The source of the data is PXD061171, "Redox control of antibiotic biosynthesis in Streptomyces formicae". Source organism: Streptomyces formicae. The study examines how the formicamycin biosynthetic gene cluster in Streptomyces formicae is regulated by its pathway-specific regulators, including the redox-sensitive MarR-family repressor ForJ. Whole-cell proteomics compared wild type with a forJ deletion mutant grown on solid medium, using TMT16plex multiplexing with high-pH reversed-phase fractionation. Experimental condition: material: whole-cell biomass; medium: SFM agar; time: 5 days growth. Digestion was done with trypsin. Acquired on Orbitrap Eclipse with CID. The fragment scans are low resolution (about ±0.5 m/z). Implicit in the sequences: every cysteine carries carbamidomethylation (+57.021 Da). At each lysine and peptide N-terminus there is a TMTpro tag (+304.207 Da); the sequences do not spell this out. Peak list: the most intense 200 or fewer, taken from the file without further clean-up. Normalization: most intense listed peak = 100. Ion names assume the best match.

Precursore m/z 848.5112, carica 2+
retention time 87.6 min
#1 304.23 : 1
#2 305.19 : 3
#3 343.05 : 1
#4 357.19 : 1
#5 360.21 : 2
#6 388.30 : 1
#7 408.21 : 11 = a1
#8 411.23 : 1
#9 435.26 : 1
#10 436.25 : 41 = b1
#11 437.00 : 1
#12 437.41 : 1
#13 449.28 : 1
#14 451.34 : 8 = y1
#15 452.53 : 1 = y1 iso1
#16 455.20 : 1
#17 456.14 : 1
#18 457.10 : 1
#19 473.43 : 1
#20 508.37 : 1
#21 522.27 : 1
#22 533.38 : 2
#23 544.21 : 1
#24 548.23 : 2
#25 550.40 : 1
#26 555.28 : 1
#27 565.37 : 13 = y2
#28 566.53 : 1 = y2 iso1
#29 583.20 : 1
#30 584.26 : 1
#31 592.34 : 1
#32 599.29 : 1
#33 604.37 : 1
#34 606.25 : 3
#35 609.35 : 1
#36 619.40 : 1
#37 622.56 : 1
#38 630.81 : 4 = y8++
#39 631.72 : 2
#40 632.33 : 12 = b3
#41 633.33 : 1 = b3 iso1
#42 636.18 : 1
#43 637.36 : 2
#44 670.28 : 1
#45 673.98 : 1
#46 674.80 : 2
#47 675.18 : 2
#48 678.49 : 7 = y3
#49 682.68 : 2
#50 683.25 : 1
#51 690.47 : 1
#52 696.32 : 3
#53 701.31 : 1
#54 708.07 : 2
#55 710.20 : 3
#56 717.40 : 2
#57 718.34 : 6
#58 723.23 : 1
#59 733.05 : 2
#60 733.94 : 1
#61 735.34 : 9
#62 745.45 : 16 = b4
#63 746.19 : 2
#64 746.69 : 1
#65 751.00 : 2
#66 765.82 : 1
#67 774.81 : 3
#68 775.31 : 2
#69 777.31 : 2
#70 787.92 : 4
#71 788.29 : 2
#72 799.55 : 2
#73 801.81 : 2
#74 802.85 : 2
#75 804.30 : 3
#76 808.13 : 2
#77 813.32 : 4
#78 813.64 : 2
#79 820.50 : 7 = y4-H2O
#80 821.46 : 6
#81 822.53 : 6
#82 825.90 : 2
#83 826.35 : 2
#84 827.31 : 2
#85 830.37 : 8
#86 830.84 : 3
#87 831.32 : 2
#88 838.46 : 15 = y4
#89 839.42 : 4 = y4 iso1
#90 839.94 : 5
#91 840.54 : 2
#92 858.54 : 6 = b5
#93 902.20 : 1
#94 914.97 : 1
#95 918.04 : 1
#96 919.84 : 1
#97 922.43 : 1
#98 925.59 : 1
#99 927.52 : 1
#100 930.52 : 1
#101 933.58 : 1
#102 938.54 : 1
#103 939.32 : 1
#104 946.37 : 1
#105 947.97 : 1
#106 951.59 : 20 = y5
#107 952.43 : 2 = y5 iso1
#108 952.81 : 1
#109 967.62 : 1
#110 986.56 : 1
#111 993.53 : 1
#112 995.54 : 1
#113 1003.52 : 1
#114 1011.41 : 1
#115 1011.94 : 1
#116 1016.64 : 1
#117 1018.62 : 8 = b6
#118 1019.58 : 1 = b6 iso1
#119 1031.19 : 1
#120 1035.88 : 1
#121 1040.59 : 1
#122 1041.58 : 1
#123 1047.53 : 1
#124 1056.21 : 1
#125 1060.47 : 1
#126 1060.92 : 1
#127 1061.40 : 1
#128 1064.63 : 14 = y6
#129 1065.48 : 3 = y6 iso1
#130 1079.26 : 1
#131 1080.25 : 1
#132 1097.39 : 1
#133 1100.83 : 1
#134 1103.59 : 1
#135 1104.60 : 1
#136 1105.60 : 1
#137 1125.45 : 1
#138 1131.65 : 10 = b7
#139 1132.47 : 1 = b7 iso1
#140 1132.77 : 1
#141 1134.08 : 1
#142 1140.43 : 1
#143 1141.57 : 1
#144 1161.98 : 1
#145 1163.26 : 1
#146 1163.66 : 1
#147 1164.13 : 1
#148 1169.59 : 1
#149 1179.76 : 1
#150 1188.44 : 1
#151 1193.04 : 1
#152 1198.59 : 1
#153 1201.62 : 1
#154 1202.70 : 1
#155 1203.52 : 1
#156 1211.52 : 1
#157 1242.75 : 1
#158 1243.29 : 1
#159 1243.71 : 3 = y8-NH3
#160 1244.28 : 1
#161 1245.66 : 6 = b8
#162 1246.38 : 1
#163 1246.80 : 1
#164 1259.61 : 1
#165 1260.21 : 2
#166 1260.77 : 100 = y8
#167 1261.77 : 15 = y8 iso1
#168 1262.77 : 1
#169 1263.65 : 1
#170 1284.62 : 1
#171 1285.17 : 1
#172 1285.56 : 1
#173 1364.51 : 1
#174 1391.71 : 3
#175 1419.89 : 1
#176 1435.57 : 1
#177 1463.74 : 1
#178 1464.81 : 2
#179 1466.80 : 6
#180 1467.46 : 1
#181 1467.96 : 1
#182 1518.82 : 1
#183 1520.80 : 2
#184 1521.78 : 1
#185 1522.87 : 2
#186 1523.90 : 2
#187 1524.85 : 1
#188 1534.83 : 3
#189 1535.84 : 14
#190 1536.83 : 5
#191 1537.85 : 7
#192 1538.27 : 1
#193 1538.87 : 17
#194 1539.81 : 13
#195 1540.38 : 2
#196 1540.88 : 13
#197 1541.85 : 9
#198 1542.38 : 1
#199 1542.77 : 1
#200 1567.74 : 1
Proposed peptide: MPVILCINK, almost certain
Monoisotopic mass: 1695.0073 Da
Matched intensity: 51%
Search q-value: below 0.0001